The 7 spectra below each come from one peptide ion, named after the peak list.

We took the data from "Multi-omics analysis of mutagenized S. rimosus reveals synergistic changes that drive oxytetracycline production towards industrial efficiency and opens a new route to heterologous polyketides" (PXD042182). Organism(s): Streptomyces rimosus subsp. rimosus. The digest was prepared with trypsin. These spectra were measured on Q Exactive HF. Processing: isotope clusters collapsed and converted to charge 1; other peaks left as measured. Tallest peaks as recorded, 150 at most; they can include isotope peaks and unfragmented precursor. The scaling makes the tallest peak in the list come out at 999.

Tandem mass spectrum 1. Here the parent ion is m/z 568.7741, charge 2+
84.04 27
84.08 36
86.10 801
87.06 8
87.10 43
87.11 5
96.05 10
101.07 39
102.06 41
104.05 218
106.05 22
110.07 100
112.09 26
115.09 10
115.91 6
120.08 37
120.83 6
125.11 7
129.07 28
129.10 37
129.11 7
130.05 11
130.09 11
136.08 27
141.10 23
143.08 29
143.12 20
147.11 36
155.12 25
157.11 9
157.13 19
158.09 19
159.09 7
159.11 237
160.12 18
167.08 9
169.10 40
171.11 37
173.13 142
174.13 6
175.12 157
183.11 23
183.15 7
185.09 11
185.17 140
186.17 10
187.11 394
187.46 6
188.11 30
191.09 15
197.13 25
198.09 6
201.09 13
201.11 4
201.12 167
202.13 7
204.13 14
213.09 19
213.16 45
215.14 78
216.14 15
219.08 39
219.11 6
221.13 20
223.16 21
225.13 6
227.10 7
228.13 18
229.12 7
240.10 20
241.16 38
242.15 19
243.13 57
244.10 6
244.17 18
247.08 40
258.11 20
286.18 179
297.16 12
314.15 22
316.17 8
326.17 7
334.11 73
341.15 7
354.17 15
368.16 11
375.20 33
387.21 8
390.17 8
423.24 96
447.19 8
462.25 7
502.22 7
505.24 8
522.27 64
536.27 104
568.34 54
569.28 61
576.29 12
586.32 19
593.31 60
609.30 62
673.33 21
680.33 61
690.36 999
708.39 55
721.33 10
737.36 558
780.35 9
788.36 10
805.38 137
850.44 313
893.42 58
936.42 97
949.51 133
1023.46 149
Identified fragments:
84.04,imm. E-H2O
86.10,imm. L/I
87.10,imm. L/I+i
102.06,imm. E
104.05,imm. M
112.09,imm. R-NH3
120.08,imm. F
141.10,internal PA-CO
157.11,y1-H2O
158.09,y1-NH3
169.10,internal PA
173.13,a2
174.13,a2+i
175.12,y1
183.11,b2-H2O
185.09,internal DP-CO
201.09,internal AE
201.12,b2
202.13,b2+i
213.09,internal DP
219.08,internal SM
219.11,internal AF
247.08,internal MD
297.16,y5^2
314.15,b3-H2O
316.17,internal PAF
334.11,internal SMD
375.20,y3
387.21,internal PAFA
447.19,b4
505.24,y4-NH3
522.27,y4
593.31,y5
673.33,y6-NH3
690.36,y6
788.36,y7-NH3
805.38,y7
936.42,y8
1023.46,y9
Best match: LSMDPAFAER
How sure: 99%
Chemical formula: C49H77N13O16S
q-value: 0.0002
Protein: ABC transporter domain-containing protein (SRIMR7_31535, A0ABY3Z8R0)
Measured neutral mass: 1135.534 Da

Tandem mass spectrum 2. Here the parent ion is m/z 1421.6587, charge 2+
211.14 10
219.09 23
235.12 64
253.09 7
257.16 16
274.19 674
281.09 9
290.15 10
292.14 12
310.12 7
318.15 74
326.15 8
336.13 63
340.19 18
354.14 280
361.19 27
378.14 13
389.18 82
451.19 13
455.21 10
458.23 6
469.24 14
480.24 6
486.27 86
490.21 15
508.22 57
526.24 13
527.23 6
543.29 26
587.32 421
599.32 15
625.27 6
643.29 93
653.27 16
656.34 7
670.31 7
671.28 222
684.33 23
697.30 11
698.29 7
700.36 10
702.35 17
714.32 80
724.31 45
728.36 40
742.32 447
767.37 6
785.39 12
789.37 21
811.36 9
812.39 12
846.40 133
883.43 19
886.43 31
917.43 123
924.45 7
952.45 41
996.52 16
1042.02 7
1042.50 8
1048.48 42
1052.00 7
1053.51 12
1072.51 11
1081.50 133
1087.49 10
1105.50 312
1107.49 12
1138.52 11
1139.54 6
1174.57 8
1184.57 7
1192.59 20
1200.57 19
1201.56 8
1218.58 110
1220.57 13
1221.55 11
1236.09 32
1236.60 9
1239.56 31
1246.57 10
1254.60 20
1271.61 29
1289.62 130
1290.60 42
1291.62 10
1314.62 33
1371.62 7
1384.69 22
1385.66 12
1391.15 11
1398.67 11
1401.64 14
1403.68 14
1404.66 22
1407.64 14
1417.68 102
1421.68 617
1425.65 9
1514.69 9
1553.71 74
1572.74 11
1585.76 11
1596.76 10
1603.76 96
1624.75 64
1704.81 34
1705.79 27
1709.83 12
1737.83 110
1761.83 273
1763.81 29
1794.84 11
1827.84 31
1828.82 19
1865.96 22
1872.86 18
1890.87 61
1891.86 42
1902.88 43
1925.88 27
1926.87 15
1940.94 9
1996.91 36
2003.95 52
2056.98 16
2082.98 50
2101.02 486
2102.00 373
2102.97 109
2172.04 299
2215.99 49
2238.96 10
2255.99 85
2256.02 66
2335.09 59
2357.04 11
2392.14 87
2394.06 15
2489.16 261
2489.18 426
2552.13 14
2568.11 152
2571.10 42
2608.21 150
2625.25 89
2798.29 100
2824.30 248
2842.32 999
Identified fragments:
211.14,internal PL
235.12,internal HP
253.09,internal DH
257.16,y2-NH3
274.19,y2
292.14,internal HPG
318.15,internal PGY
326.15,a3
336.13,b3-H2O
340.19,internal PLE
354.14,b3
389.18,internal PGYA
451.19,b4
455.21,internal HPGY
469.24,y4-NH3
486.27,y4
490.21,b5-H2O
508.22,b5
587.32,y5
599.32,internal PGYAPL
643.29,a6
653.27,b6-H2O
671.28,b6
684.33,y6-H2O
702.35,y6
714.32,a7
724.31,b7-H2O
742.32,b7
789.37,y7
846.40,y8
917.43,y9
924.45,a9
952.45,b9
1042.50,y20-NH3^2
1048.48,y10
1081.50,b10
1087.49,y11-H2O
1105.50,y11
1138.52,b11
1200.57,y12-H2O
1218.58,y12
1221.55,b12-H2O
1236.09,y24-H2O^2
1236.60,y24-H2O^2+i
1239.56,b12
1271.61,y13-H2O
1289.62,y13
1407.64,b13-H2O
1417.68,y14
1425.65,b13
1553.71,b14
1585.76,y15-H2O
1596.76,a15
1603.76,y15
1624.75,b15
1704.81,y16
1709.83,a16
1737.83,b16
1761.83,y17
1794.84,b17
1872.86,y18-H2O
1890.87,y18
1925.88,b18
1996.91,b19
2003.95,y19
2082.98,y20-H2O
2101.02,y20
2102.00,y20+i
2172.04,y21
2238.96,b22-NH3
2255.99,b22
2335.09,y22
2357.04,b23
2392.14,y23
2489.18,y24
2552.13,b25-NH3
2608.21,y25-H2O
2842.32,prec
Best match: TDHPGYAPLEGTWQAIGMAGSDTPDVR
How sure: 99%
Chemical formula: C123H184N34O42S
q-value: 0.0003
Protein: Acyl-CoA dehydrogenase, middle domain (SRIMR7_00525, A0ABY3YSB8)
Measured neutral mass: 2841.303 Da

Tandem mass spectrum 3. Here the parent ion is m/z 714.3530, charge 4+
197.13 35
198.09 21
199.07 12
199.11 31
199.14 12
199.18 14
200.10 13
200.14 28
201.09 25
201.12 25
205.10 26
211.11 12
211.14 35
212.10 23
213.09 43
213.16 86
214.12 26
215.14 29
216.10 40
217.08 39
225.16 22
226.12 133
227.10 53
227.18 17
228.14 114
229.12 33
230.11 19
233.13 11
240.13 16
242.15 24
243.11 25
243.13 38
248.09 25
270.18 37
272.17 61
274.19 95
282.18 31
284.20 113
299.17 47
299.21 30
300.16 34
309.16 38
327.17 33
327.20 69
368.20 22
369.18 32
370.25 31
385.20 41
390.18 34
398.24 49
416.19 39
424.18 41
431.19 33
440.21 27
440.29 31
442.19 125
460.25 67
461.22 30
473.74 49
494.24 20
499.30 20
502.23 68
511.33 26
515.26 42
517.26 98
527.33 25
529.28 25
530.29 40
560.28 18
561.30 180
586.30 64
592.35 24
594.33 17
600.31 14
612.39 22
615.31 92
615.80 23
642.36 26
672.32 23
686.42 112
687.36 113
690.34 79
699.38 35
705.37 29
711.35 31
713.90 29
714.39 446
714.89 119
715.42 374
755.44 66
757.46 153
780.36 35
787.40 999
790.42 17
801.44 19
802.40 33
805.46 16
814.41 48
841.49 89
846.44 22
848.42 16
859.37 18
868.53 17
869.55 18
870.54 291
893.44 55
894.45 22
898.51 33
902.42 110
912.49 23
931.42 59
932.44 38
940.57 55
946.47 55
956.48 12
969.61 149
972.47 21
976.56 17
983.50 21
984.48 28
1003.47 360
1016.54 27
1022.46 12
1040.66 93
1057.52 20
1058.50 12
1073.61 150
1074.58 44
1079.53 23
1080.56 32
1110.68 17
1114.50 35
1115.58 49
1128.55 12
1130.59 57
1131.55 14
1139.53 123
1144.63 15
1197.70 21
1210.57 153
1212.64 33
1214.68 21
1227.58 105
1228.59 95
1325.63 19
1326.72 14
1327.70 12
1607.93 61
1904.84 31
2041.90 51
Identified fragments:
228.14,internal AGV
242.15,internal GLA
243.11,internal GAN
270.18,b3
274.19,y2
284.20,internal IGL
299.17,internal GLAG
299.21,a4
300.16,internal IAD
309.16,internal PQT-H2O
327.17,internal PQT
327.20,b4
385.20,y7-H2O^2
440.29,b5
442.19,internal DPQT
460.25,y4
511.33,b6
561.30,y5
690.34,y6
787.40,y7
902.42,y8
1003.47,y9
1080.56,b13-NH3
1114.50,y10-NH3
1210.57,y11-H2O
Best match: GVIGLAGVMGGANTEIADPQTDPETGEVR
How sure: 90%
Chemical formula: C119H196N34O45S
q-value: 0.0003
Protein: Phenylalanine--tRNA ligase beta subunit (pheT, A0ABY3ZAC5)
Measured neutral mass: 2853.383 Da

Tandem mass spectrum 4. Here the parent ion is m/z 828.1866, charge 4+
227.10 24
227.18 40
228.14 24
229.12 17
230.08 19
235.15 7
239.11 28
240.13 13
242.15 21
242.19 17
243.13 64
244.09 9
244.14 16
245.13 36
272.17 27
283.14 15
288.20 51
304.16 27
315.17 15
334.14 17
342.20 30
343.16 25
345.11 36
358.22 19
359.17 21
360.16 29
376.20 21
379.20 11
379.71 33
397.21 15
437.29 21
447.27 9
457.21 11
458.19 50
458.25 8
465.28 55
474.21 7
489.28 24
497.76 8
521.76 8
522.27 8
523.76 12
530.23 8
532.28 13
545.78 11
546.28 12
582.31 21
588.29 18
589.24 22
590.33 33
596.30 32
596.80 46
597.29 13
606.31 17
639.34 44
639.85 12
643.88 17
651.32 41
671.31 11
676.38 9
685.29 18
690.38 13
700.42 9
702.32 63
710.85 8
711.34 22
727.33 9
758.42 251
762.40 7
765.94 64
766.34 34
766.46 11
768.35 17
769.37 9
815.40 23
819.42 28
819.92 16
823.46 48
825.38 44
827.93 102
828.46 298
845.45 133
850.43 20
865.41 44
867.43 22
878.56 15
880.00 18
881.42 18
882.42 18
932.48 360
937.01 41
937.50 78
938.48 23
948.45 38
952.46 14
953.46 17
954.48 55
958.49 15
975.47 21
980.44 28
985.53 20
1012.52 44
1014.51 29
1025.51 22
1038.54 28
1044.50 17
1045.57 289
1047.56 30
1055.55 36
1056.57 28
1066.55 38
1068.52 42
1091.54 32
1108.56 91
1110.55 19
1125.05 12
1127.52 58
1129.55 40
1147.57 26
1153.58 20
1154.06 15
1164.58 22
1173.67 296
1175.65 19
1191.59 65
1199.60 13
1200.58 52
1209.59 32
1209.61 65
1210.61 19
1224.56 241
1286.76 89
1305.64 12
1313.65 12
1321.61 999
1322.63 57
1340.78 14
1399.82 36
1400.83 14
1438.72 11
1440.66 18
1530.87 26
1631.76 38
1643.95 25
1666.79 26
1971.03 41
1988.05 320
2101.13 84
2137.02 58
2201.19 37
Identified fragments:
227.18,b2
228.14,internal LN
229.12,internal LD
230.08,internal DN
239.11,internal TH
242.19,internal IK
245.13,internal IM
315.17,internal LNS
343.16,internal LDN
345.11,internal DND
358.22,internal IML
359.17,y3-NH3
360.16,internal DIM
376.20,y3
379.71,y7^2
437.29,a4
447.27,b4-H2O
458.19,internal LDND
465.28,b4
474.21,internal NDIM
489.28,y4
497.76,b9^2
545.78,b10-H2O^2
546.28,b10-NH3^2
590.33,y5
596.30,b11-H2O^2
596.80,b11-NH3^2
643.88,y12^2
676.38,b6
700.42,y13^2
710.85,b13-NH3^2
758.42,y7
765.94,y14^2
823.46,b7
825.38,b15-NH3^2
845.45,y8
880.00,y16^2
881.42,b16-H2O^2
932.48,y9
937.01,y17^2
937.50,b8
985.53,y18-H2O^2
1045.57,y10
1091.54,b10-NH3
1108.56,b10
1173.67,y11
1191.59,b11-H2O
1209.59,b11
1286.76,y12
1399.82,y13
1530.87,y14
1643.95,y15
1666.79,b15
1971.03,y18-NH3
1988.05,y18
2101.13,y19
Best match: IITHPNFNGNTLDNDIMLIKLSSPATLNSR
How sure: 99%
Chemical formula: C144H237N41O46S
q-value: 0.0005
Protein: Trypsin (P00761)
Measured neutral mass: 3308.717 Da

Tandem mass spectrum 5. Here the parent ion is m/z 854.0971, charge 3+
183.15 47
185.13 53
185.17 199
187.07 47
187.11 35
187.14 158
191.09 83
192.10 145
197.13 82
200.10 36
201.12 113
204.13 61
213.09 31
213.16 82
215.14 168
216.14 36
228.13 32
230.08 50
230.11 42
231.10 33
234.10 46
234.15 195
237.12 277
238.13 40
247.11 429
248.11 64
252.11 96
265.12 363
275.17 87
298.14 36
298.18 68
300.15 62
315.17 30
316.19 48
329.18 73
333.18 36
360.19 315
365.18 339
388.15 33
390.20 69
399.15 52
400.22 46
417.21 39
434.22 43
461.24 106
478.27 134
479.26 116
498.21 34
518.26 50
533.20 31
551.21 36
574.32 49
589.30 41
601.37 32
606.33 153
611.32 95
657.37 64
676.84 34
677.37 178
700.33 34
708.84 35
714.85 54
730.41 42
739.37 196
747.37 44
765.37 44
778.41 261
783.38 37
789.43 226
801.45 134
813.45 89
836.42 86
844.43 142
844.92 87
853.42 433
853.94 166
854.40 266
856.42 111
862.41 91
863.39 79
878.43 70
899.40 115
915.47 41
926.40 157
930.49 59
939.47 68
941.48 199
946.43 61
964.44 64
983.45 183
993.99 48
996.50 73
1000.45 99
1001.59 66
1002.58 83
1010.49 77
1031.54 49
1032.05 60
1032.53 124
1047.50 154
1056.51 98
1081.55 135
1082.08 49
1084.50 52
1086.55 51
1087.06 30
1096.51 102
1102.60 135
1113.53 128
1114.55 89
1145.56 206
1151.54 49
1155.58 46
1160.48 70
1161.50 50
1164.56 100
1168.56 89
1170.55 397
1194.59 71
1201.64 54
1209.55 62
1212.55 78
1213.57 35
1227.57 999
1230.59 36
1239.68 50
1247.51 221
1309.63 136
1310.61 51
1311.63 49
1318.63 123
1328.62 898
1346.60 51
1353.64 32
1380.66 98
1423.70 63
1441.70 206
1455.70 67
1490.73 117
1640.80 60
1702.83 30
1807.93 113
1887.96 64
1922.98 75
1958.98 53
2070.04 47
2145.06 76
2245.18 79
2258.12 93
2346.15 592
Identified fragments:
187.11,y2-NH3
204.13,y2
234.10,b3-H2O
252.11,b3
275.17,y3
390.20,y4
399.15,b4
461.24,y5
498.21,b5
574.32,y6
700.33,b13-NH3^2
708.84,b13^2
765.37,b14^2
930.49,y10
939.47,b8
993.99,b19^2
1031.54,y11
1151.54,b10
1170.55,b23-NH3^2
1201.64,y13
1807.93,b18-CH4SO
2245.18,y22-CH4SO
Best match: GGHM(+15.99)VWVRPDHAGLTALGDLADAGK
How sure: 90%
Chemical formula: C111H174N34O34S
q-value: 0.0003
Protein: Zinc-type alcohol dehydrogenase-like protein (SRIMR7_07040, A0ABY3YWW4)
Measured neutral mass: 2559.269 Da

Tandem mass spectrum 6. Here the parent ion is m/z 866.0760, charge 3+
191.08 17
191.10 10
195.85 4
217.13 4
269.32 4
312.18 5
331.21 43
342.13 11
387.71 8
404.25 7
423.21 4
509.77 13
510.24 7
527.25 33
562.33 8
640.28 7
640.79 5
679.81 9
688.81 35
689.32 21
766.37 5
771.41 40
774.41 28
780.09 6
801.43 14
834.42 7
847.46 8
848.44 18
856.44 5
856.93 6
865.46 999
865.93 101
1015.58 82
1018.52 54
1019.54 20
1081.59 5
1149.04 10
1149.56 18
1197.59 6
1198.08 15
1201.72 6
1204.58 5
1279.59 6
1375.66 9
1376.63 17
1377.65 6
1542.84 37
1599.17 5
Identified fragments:
312.18,y2
387.71,y6^2
509.77,y8^2
562.33,y4
766.37,y22^3
774.41,y6
1018.52,y8
1149.04,y22^2
1375.66,y13
Best match: TTPPSGSAHTHFGGGADPFPDLHHR
How sure: 90%
Chemical formula: C114H162N36O35
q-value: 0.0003
Protein: Metal-dependent HD superfamily phosphohydrolase (SRIMR7_16130, A0ABY3Z0V7)
Measured neutral mass: 2595.206 Da

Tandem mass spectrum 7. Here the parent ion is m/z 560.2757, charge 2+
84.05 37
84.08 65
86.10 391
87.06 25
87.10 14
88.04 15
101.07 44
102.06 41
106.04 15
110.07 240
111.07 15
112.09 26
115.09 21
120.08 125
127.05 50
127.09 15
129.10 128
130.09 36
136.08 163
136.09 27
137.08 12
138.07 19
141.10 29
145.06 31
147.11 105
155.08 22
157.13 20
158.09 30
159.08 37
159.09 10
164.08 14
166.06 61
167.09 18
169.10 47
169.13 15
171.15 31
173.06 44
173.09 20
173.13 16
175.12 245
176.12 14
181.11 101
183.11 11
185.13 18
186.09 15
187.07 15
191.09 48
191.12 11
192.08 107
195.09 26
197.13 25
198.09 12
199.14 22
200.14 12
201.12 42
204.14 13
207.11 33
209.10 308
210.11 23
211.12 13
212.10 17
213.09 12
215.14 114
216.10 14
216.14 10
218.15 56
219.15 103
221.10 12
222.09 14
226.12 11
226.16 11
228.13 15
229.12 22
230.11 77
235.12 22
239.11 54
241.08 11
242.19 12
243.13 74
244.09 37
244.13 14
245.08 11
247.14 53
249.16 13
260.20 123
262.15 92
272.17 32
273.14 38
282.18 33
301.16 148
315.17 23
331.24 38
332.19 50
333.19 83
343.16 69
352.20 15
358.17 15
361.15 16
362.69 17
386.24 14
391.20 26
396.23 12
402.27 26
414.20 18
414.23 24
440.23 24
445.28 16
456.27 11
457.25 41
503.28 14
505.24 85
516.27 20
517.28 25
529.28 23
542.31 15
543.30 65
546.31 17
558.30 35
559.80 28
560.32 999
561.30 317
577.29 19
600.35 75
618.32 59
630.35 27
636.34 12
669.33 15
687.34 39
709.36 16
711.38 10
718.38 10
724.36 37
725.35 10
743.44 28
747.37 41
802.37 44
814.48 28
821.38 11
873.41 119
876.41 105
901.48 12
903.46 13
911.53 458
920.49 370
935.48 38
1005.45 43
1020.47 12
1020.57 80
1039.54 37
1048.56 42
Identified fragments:
84.05,imm. E-H2O
87.06,imm. N
88.04,imm. D
102.06,imm. E
112.09,imm. R-NH3
120.08,imm. F
158.09,y1-NH3
175.12,y1
176.12,y1+i
219.15,a2
247.14,b2
440.23,y4-NH3
457.25,y4
558.30,y5
669.33,y6-H2O
687.34,y6
802.37,y7
873.41,y8
Best match: VFADETPANR
How sure: 90%
Chemical formula: C48H74N14O17
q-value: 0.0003
Protein: Isoaspartyl peptidase (iaaA, A0ABY3YVU0)
Measured neutral mass: 1118.537 Da